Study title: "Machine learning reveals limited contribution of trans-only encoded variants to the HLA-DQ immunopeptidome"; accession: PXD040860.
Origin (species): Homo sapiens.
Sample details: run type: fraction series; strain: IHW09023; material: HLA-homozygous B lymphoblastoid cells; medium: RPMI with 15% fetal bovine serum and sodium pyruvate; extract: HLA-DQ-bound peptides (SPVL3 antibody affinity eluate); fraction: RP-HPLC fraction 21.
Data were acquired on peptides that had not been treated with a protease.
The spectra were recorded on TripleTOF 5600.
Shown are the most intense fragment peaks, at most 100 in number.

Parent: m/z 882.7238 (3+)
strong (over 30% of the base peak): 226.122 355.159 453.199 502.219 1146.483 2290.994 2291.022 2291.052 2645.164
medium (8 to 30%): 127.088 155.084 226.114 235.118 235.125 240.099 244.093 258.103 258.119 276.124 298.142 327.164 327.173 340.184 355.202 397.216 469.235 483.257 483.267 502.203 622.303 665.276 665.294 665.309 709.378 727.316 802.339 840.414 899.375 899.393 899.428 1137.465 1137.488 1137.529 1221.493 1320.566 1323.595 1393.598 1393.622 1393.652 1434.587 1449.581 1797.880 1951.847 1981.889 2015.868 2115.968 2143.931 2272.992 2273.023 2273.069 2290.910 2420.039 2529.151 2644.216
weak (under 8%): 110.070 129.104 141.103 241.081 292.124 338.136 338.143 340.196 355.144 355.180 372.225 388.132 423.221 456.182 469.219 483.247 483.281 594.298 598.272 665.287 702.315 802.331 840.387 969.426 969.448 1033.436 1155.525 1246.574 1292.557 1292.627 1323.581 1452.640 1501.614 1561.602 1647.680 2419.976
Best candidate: GPAEPELEEELEADHTPHYPEQE [99%]
Modified residues: none; Precursor mass error: +3.4 ppm; Bonds covered: 11 of 22; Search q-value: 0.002; Protein's organism: Homo sapiens; Neutral mass: 2645.150 Da
Assignments: 110.070: H immonium, 127.088: a2, 155.084: b2, 226.122: b3, 276.124: y2, 298.142: int PAE, 355.159: b4, 388.132: y3-NH3, 502.219: y4, 598.272: int PELEE, 665.276: y5, 727.316: int PELEEE, 802.339: y6, 899.393: y7, 1033.436: y17^2, 1137.488: y9, 1146.483: y19^2, 1323.581: y11, 1323.595: b12, 1434.587: y12-H2O, 1981.889: b18